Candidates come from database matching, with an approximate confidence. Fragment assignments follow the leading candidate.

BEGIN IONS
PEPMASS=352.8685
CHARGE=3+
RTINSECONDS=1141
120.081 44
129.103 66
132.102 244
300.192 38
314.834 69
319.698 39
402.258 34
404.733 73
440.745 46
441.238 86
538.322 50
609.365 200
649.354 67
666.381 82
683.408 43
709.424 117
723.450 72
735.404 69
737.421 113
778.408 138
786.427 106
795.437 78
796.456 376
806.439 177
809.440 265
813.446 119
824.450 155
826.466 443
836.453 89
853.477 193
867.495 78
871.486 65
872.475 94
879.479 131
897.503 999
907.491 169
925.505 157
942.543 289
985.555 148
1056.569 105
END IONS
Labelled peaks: 132.10 is y1 | 985.56 is y8 | 609.37 is b5 | 737.42 is b6 | 824.45 is b7 | 925.51 is b8 | 871.49 is y7-17 | 806.44 is b7-18 | 907.49 is b8-18 | 709.42 is a6 | 796.46 is a7 | 897.50 is a8 | 538.32 is internal PRQR | 666.38 is internal PRQRQ
Sequences that fit:
- APRQRQSTL (prob. 99%)
Elemental formula: C43H77N17O14
Calculated mass: 1055.5836 Da
Mass error: +0.1 ppm
Explained intensity: 52%
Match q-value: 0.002
Protein: Matrix metalloproteinase-9 (MMP9, P14780)

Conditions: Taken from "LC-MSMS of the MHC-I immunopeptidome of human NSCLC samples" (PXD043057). Derived from Homo sapiens. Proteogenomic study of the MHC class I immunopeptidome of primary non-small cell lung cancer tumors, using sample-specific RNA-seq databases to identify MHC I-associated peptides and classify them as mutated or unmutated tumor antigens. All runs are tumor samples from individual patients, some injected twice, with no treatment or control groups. Conditions of this sample: material: lung tumor tissue; clinical group: non-small cell lung carcinoma; extract: MHC class I immunoprecipitation (W6/32), eluted peptides. The analysis was done without digesting the sample with a protease. Data acquired on orbitrap.